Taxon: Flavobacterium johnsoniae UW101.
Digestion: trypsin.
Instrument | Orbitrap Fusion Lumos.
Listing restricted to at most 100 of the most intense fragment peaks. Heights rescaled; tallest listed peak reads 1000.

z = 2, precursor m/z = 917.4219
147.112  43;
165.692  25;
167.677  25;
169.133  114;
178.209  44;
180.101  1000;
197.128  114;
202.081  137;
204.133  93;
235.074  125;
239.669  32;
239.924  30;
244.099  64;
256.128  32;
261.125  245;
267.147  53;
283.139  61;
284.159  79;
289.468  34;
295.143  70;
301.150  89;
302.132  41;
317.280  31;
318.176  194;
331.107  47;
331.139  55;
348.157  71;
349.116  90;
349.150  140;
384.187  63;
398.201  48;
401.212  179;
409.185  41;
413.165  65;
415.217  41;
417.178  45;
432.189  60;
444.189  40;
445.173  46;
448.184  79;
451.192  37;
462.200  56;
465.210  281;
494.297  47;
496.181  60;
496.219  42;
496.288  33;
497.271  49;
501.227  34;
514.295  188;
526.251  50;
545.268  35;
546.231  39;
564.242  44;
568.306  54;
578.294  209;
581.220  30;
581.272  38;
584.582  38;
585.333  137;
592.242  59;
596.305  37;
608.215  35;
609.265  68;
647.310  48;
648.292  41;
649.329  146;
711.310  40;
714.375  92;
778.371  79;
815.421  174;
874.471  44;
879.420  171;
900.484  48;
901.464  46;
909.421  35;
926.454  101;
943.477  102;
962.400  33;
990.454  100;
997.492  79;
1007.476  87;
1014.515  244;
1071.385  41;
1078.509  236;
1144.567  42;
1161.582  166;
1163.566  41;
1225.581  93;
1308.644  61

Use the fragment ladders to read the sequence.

Taking the precursor at m/z 917.4219 with its charge of 2+, we get a neutral mass of 1832.829 Da.

y fragments, read from the C-terminus, starting with one water and one proton (19.018):
y1 147.112: +128.094 = K
y2 204.133: +57.021 = G
y3 318.176: +114.043 = N
y4 465.210: +147.034 = M(+15.99)
y5 578.294: +113.084 = L/I
y6 649.329: +71.035 = A
y7 778.371: +129.042 = E
y8 879.420: +101.049 = T
y9 1007.476: +128.056 = Q
y10 1078.509: +71.033 = A
y11 1225.581: +147.072 = F
Last y -> MH+ (whole peptide): 608.26 = a gap of unknown composition

In the b series, reading runs from the N-terminus and begins at a proton (1.007):
b2 261.125: +260.118 = a gap that may be L/I + M(+15.99), or P + Y (this step gives no order)
b3 348.157: +87.032 = S
b4 462.200: +114.043 = N
b5 609.265: +147.065 = F

Result: (260.118 Da)SNFFAQTEALM(ox)NGK, incomplete where a mass is shown. Leu and Ile weigh the same, so both are written L.

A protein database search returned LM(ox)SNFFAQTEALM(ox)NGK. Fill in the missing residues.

LM(ox) weighs 260.119, for the gap of 260.118.
Whole peptide: calculated 1832.844 Da, measured 1832.829.

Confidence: confident, 99%
Ion assignments: y_1 147.11; b_2-CH4SO 197.13; y_2 204.13; b_2 261.13; b_3-CH4SO 284.16; y_3-NH3 301.15; internal-TEA 302.13; y_3 318.18; internal-M(ox)SN-H2O 331.11; internal-SNF-H2O 331.14; b_3 348.16; internal-M(ox)SN 349.12; internal-SNF 349.15; b_4-CH4SO 398.20; y_4-CH4SO 401.21; internal-NFF 409.19; internal-TEAL 415.22; internal-LM(ox)NG 432.19; b_4-H2O 444.19; b_4-NH3 445.17; y_4-NH3 448.18; b_4 462.20; y_4 465.21; internal-M(ox)SNF 496.18; internal-SNFF 496.22; y_5-CH4SO 514.30; b_5-CH4SO 545.27; y_5 578.29; a_5 581.27; y_6-CH4SO 585.33; b_5-NH3 592.24; b_5 609.27; y_6 649.33; y_7-CH4SO 714.38; y_7 778.37; y_8-CH4SO 815.42; y_8 879.42; y_9-CH4SO 943.48; y_9-NH3 990.45; y_9 1007.48; y_10-CH4SO 1014.52; y_10 1078.51; y_11-CH4SO 1161.58; y_11 1225.58; y_12-CH4SO 1308.64